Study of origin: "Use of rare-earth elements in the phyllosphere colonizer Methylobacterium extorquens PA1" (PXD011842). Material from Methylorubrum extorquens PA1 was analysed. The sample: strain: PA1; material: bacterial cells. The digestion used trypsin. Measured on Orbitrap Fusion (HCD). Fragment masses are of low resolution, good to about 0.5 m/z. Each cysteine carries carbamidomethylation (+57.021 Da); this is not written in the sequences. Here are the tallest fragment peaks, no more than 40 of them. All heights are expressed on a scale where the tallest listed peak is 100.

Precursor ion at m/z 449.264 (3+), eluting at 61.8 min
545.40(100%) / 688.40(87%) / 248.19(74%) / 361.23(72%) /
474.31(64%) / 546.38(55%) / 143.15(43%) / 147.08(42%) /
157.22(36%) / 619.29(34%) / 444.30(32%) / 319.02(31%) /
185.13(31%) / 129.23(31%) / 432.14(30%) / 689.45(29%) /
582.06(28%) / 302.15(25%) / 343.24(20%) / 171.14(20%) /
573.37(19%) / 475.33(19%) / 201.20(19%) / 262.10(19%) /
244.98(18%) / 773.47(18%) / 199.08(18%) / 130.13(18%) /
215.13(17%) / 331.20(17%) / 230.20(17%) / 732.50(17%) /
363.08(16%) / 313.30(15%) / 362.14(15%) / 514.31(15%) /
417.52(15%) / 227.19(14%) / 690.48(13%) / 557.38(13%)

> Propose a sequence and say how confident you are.
KAMLEDIAILTK
Conf.: secure

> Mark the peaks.
147.08 y1; 248.19 y2; 361.23 y3; 474.31 y4; 545.40 y5; 773.47 y7; 331.20 b3; 444.30 b4; 573.37 b5; 688.40 b6; 230.20 y2-H2O; 343.24 y3-H2O; 362.14 y3 M+1; 475.33 y4 M+1; 689.45 b6 M+1

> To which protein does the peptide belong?
Chaperonin GroEL (groEL, A0A1S1NYT7), residues 286 to 297 (not unique: other genes encoding it, 2).

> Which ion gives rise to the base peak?
At m/z 545.40 the ion is y5, which denotes the last 5 residues (AILTK), charge 1+.

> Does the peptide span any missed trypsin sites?
Missed cleavage count: 1; located after K1.